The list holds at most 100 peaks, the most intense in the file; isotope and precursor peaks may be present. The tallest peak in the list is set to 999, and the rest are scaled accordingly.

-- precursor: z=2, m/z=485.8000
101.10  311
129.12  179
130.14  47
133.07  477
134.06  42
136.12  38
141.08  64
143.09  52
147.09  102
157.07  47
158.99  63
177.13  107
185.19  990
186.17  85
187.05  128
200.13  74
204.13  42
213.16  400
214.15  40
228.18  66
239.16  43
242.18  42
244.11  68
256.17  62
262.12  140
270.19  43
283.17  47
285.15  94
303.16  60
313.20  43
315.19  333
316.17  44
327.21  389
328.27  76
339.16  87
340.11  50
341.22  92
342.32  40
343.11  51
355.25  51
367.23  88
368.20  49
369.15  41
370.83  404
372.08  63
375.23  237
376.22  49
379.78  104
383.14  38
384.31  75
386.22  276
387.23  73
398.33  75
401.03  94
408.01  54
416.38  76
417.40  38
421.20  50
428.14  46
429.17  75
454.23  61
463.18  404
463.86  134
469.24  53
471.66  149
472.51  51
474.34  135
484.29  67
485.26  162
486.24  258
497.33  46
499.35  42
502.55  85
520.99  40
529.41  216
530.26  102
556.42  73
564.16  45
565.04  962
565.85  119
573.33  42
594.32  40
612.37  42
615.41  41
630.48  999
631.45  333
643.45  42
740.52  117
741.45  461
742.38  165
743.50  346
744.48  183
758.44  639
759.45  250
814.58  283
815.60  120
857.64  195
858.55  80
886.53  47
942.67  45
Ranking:
  IVQGVVIDK 0.99
Molecular formula: C44H79N11O13
Intensity explained: 40%
Cleavages seen: 8 of 8
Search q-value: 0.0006
Source protein: Thermosome subunit alpha (thsA, F4BUI2)
Protein positions: 213-221
Organism: Methanothrix soehngenii
Assigned peaks: {"630.48": "y6", "185.19": "a2", "758.44": "y7", "741.45": "y7-NH3", "213.16": "b2", "631.45": "y6 13C", "759.45": "y7 13C", "375.23": "y3", "857.64": "y8", "129.12": "y1-H2O", "742.38": "y7-NH3 13C", "262.12": "y2", "474.34": "y4", "379.78": "y7 2+", "147.09": "y1", "341.22": "b3", "858.55": "y8 13C", "398.33": "b4", "556.42": "y5-NH3", "244.11": "y2-H2O", "376.22": "y3 13C", "497.33": "b5", "313.20": "a3", "612.37": "y6-H2O", "573.33": "y5"}

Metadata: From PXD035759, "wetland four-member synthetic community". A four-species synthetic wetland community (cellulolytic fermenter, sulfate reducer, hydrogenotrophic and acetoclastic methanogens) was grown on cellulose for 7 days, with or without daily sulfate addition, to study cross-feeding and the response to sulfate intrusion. Conditions of this sample: organism: Ruminiclostridium cellulolyticum + Desulfovibrio vulgaris + Methanospirillum hungatei + Methanosaeta concilii; strain: H10 + Hildenborough + JF-1 + GP6; material: cells (quad-culture cell pellet); medium: modified VM medium with 10 g/L cellulose. Digestion: trypsin. Instrument = LTQ Orbitrap Elite; fragmentation = HCD. Expect fragment mass errors of up to 0.5 m/z.